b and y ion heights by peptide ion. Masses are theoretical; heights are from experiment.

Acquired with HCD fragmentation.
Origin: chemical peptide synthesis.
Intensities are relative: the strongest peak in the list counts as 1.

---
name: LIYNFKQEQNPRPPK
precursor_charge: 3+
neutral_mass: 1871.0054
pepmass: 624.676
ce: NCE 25
mzs: [147.113,227.175,297.690,341.218,354.711,390.239,547.291,594.372,611.339,684.873,708.415,741.894,766.404,814.931,823.426,836.474,879.968,965.516,1093.575]
intensities: [0.01,0.19,0.01,0.04,0.01,0.02,0.02,0.09,0.05,0.07,0.04,0.16,0.03,0.14,1.00,0.02,0.09,0.01,0.02]
assignment: ["y1","b2","y5++","y3","y6++","b3","y9++","y5","y10++","y11++","y6","y12++","b12++","b13++","y13++","y7","y14++","y8","y9"]

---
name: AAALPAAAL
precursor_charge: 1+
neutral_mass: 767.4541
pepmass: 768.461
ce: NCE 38
mzs: [132.102,143.081,203.139,214.119,274.176,327.203,345.213,424.255,442.266,495.293,555.350,566.330]
intensities: [0.06,0.51,0.11,1.00,0.06,0.07,0.04,0.10,0.30,0.05,0.01,0.02]
assignment: ["y1","b2","y2","b3","y3","b4","y4","b5","y5","b6","y6","b7"]

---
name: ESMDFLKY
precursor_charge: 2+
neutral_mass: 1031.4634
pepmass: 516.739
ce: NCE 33
mzs: [182.081,217.082,310.176,408.702,423.260,463.149,570.329,610.218,685.356,816.396,903.428]
intensities: [0.46,0.10,1.00,0.04,0.28,0.03,0.29,0.02,0.52,0.15,0.10]
assignment: ["y1","b2","y2","y6++","y3","b4","y4","b5","y5","y6","y7"]